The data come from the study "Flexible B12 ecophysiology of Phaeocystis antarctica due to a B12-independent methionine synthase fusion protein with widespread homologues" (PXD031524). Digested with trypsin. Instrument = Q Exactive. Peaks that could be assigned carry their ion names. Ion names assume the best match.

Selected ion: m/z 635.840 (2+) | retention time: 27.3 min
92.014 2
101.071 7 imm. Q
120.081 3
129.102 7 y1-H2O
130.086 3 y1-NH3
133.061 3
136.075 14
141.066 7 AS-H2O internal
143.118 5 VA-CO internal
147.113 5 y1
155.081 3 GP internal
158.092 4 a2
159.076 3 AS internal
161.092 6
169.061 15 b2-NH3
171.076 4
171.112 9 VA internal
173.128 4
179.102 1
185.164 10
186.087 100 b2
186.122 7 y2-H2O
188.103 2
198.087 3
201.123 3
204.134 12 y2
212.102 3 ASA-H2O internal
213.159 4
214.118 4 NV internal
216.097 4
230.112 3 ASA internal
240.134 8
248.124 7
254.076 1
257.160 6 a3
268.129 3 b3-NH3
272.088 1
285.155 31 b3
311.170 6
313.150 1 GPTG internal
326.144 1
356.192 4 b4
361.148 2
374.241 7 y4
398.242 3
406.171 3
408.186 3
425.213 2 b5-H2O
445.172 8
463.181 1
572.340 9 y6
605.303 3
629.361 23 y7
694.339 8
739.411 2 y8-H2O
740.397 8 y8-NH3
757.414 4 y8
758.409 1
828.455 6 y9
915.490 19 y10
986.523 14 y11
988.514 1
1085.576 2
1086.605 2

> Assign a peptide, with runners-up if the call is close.
ANVASAQGPTGLGK
Match confidence: 99%
Runners-up: none